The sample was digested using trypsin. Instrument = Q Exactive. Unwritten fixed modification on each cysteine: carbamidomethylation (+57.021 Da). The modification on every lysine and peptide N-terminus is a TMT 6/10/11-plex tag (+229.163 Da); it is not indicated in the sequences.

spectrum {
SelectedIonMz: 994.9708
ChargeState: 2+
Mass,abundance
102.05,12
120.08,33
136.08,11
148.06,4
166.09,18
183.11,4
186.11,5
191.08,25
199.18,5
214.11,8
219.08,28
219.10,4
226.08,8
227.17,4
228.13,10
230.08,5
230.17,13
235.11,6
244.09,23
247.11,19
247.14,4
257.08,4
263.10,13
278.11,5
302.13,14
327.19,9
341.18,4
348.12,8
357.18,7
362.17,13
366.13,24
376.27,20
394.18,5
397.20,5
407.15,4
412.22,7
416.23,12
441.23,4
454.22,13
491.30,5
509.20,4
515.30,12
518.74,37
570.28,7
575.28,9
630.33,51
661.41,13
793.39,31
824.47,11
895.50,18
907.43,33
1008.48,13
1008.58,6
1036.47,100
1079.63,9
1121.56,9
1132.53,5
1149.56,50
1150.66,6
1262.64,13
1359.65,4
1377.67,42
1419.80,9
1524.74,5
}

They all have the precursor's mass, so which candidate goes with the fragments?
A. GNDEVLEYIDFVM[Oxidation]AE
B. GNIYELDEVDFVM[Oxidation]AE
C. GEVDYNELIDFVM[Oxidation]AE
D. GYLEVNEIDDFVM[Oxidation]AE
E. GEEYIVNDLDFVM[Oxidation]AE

GEVDYNELIDFVM[Oxidation]AE (C). How many b and y ions match? 7 for A, 6 for B, 13 for C, 6 for D and 8 for E.

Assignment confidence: high, 99%
Fragment ions: imm E (102.05), imm F (120.08), imm Y (136.08), y1 (148.06), M[Oxidation]A-CO internal (191.08), LI-CO internal (199.18), M[Oxidation]A internal (219.08), y2 (219.10), NE-H2O internal (226.08), LI internal (227.17), intact tag (230.17), DF-CO internal (235.11), NE internal (244.09), VM[Oxidation] internal (247.11), FV internal (247.14), DF internal (263.10), YN internal (278.11), y3-CH4SO (302.13), y3-H2O (348.12), NEL internal (357.18), DFV internal (362.17), y3 (366.13), FVM[Oxidation] internal (394.18), YNE internal (407.15), b2 (416.23), DFVM[Oxidation] internal (509.20), b3 (515.30), b4 (630.33), b5 (793.39), b6 (907.43), a7 (1008.48), b7 (1036.47), a8 (1121.56), b8-NH3 (1132.53), b8 (1149.56), b9 (1262.64), b10-H2O (1359.65), b10 (1377.67), b11 (1524.74)